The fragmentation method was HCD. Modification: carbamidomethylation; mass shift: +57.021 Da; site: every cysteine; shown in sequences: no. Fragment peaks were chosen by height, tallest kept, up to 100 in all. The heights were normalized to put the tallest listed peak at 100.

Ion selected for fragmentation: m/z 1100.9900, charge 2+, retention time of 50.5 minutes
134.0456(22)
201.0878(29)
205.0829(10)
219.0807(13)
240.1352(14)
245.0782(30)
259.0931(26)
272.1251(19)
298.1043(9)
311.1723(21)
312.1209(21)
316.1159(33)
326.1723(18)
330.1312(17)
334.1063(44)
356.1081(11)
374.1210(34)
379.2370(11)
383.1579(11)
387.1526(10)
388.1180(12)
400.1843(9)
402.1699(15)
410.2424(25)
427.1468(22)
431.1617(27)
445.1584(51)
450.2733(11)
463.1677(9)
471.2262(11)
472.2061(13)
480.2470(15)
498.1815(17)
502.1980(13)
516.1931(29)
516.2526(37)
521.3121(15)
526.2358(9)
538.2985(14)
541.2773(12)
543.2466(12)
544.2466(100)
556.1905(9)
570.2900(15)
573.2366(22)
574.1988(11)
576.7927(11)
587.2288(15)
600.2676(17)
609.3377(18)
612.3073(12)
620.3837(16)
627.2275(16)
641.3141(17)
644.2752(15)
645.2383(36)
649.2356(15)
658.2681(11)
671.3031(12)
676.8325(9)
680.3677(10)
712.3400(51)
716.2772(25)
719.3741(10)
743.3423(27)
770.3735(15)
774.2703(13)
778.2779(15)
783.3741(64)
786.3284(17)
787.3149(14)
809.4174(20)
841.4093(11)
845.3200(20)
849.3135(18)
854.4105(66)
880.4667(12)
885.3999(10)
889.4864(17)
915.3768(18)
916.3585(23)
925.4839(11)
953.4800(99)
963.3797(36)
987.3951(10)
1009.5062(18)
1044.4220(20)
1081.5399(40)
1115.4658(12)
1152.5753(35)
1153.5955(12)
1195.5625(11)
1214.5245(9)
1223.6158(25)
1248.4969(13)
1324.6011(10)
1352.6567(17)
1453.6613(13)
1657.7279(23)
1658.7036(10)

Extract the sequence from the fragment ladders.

A neutral mass of 2199.965 Da follows from the precursor at m/z 1100.9900 with charge 2+.

Stepping through the y ions from the C-terminus, beginning from water plus a proton (19.018):
y1 134.0456: +115.0278 = D
y2 205.0829: +71.0373 = A
y4 463.1677: +258.0848 = maybe E + E
y(n) 649.2356: +186.0679 = a gap that fits W, or A + D, or E + G (order open)
y(n) 778.2779: +129.0423 = E
y(n) 849.3135: +71.0356 = A
y(n) 1248.4969: +399.1834 = residues left unassigned
y(n) 1657.7279: +409.2310 = residues left unassigned
Step from the final y ion to the whole peptide (MH+): 543.24 = residues left unassigned

b ladder from the N-terminus, baseline proton = 1.007:
b2 219.0807: +218.0734 = a gap that fits A + M(+15.99), or M + S (order open)
b3 334.1063: +115.0256 = D
b4 431.1617: +97.0554 = P
b5 544.2466: +113.0849 = L/I
b7 712.3400: +168.0934 = a gap that fits A + P (order open)
b8 783.3741: +71.0341 = A
b9 854.4105: +71.0364 = A
b10 953.4800: +99.0695 = V
b(n) 1081.5399: +128.0599 = a gap that fits Q, or A + G (order open)
b(n) 1152.5753: +71.0354 = A
b(n) 1223.6158: +71.0405 = A
b(n) 1352.6567: +129.0409 = E

Putting the steps together: {218.0734}DPL{168.0934}AAV{128.0599}AAEAE{186.0679}{258.0848}AD. This is not a full sequence. Each L may be isoleucine.

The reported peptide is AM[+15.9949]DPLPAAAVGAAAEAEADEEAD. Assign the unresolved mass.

218.0734 = AM[+15.9949] (calculated 218.073)
168.0934 = PA (calculated 168.090)
128.0599 = GA (calculated 128.059)
186.0679 = AD (calculated 186.064)
258.0848 = EE (calculated 258.085)
Its calculated mass is 2199.948 Da, and the precursor gives 2199.965.

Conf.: 0.99
Fragment annotation: 134.0456 y_1, 205.0829 y_2, 219.0807 b_2, 240.1352 int PAA, 272.1251 int AAE, 311.1723 int PAAA, 312.1209 int EAE-H2O, 316.1159 y_3-H2O, 326.1723 int DPL, 330.1312 int EAE, 334.1063 b_3, 356.1081 int DEE-H2O, 374.1210 int DEE, 379.2370 int PLPA, 387.1526 int AEAD, 410.2424 int PAAAV, 431.1617 b_4, 445.1584 y_4-H2O, 450.2733 int PLPAA, 463.1677 y_4, 480.2470 b_5-CH4SO, 516.2526 a_5, 521.3121 int PLPAAA, 526.2358 b_5-H2O, 544.2466 b_5, 649.2356 y_6, 712.3400 b_7, 719.3741 b_8-CH4SO, 778.2779 y_7, 783.3741 b_8, 849.3135 y_8, 854.4105 b_9, 889.4864 b_10-CH4SO, 925.4839 a_10, 953.4800 b_10, 1081.5399 b_12, 1152.5753 b_13, 1223.6158 b_14, 1248.4969 y_13, 1352.6567 b_15, 1657.7279 y_18